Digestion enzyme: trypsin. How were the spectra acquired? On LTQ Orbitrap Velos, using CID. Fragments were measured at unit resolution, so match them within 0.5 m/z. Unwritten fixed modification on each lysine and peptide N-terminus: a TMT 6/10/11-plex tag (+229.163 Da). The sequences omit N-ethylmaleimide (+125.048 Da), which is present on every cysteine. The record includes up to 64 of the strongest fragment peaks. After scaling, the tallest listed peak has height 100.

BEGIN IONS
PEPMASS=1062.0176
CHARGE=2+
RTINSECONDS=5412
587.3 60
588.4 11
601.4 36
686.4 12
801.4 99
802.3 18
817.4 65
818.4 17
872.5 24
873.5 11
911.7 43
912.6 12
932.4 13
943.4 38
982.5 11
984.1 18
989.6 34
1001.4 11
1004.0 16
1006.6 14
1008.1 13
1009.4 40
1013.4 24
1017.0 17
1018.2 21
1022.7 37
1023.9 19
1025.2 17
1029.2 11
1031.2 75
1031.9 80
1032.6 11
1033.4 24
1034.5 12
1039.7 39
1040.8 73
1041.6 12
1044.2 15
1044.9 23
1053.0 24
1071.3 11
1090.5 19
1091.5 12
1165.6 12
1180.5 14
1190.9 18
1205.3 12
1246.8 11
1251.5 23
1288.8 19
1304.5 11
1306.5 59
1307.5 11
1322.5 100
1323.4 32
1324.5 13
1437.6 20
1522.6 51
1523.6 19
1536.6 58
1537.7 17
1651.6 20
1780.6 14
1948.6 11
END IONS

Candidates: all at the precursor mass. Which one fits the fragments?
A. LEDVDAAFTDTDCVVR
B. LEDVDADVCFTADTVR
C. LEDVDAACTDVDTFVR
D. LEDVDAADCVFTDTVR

A.

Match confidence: high
Annotation: 601.4 y4; 817.4 y6; 932.4 y7; 1033.4 y8; 1180.5 y9; 1251.5 y10; 1322.5 y11; 1437.6 y12; 1536.6 y13; 1651.6 y14; 1780.6 y15; 587.3 b3; 686.4 b4; 801.4 b5; 872.5 b6; 943.4 b7; 1090.5 b8; 1306.5 b10; 1522.6 b12; 1304.5 y11-H2O; 1053.0 p-H2O 2+; 588.4 b3 iso1; 802.3 b5 iso1; 818.4 y6 iso1; 873.5 b6 iso1; 1034.5 y8 iso1; 1091.5 b8 iso1; 1307.5 b10 iso1; 1323.4 y11 iso1; 1523.6 b12 iso1; 1537.7 y13 iso1